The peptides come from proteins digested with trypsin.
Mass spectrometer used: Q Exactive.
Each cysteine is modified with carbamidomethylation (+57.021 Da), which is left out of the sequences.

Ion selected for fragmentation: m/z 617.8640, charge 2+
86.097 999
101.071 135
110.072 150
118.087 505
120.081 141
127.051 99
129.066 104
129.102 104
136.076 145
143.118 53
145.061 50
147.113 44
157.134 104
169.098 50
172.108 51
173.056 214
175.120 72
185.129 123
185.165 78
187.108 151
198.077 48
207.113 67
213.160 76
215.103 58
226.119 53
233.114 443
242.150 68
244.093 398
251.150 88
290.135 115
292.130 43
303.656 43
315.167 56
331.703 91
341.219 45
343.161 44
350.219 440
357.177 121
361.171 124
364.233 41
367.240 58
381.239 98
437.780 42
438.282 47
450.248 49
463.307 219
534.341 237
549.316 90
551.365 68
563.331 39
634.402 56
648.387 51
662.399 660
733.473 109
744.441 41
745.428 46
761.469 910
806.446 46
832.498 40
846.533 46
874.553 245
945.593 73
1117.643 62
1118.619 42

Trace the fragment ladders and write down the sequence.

The 2+ precursor at m/z 617.8640 corresponds to a neutral mass of 1233.713 Da.

Start at 19.018 (water plus a proton) and follow the y series from the C-terminus:
y1 118.087: +99.069 = V
y2 233.114: +115.027 = D
y3 290.135: +57.021 = G
y4 361.171: +71.036 = A
From the end of the y ladder to the whole peptide (MH+): 873.55 = an unresolved gap

We read the b series from the N-terminus, starting from a proton (1.007):
b2 213.160: +212.153 = a gap that fits L/I + V (order open)
b3 350.219: +137.059 = H
b4 463.307: +113.088 = L/I
b5 534.341: +71.034 = A
b6 662.399: +128.058 = Q
b7 761.469: +99.070 = V
b8 874.553: +113.084 = L/I
b9 945.593: +71.040 = A
b11 1117.643: +172.050 = a gap that fits D + G (order open)
Remainder from the last b ion to MH+ minus water: 99.07 = V

Reading, N- to C-terminus: {212.153}HLAQVLAGDV (unresolved stretches are given as masses). Each L may be isoleucine.

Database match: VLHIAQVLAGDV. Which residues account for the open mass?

212.153: VL, 212.152 by calculation
Whole peptide: calculated 1233.708 Da, measured 1233.713.

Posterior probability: 99%
Explained peaks: 86.097 imm. L/I, 761.469 b7+, 662.399 b6+, 118.087 y1+, 233.114 y2+, 350.219 b3+, 244.093 internal AGD, 874.553 b8+, 534.341 b5+, 463.307 b4+, 173.056 internal GD, 110.072 imm. H, 101.071 imm. Q, 361.171 y4+, 185.129 internal IA, 357.177 internal LAGD, 290.135 y3+, 733.473 a7+, 129.066 internal AG, 157.134 internal IA-CO, 381.239 b7++, 331.703 b6++, 251.150 internal LH, 185.165 a2+, 213.160 b2+, 945.593 b9+, 242.150 internal LAG, 1117.643 b11+, 215.103 y2-H2O+, 634.402 a6+, 145.061 internal GD-CO, 450.248 internal HIAQ, 341.219 internal QVL, 343.161 y4-H2O+, 437.780 b8++, 1118.619 y11-NH3+, 364.233 internal LHI, 744.441 b7-NH3+